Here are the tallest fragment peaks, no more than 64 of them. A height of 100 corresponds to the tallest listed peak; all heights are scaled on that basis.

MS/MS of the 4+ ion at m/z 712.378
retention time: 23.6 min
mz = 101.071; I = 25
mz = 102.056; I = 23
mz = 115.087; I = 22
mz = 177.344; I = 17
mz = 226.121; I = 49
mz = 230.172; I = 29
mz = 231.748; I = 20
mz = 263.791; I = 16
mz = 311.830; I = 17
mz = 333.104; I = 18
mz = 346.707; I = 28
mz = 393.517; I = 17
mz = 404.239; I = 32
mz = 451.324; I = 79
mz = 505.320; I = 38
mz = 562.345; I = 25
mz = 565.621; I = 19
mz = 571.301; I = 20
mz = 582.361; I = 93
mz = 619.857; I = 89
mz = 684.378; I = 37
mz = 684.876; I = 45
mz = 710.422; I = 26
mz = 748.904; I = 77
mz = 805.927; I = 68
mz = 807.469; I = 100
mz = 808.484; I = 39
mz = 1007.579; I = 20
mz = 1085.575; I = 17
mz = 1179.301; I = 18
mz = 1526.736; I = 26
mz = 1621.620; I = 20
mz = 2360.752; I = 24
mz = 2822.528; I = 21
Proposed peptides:
1. (+304.21)-SK(+304.21)GQNDEENTQEAPQMK(+304.21), probability 99%
PTMs: a TMTpro tag on the N-terminus, a TMTpro tag on K2 and a TMTpro tag on K17; Bonds covered: 10 of 16; Protein: ADP-ribose glycohydrolase MACROD2 (Macrod2, Q3UYG8); Residues: 49-65; Organism: Mus musculus; Observed mass: 2845.483 Da
What each peak is: y4 at 807.47 | y2 at 582.36 | b6^2 at 619.86 | y1 at 451.32 | b8^2 at 748.90 | b9^2 at 805.93 | PQ internal at 226.12 | b7^2 iso1 at 684.88 | b4^2 at 505.32 | b7^2 at 684.38 | y4^2 at 404.24 | y3 at 710.42 | b5^2 at 562.35 | imm(Q) at 101.07 | imm(E) at 102.06

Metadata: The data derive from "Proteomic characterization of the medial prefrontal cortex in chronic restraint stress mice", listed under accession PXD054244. Material from Mus musculus was analysed. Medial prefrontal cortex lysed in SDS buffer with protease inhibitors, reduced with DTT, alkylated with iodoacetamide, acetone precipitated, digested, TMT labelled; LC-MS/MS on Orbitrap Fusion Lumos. Experimental condition: material: medial prefrontal cortex. The sample was digested using trypsin. Tandem mass spectra were obtained on Orbitrap Fusion Lumos.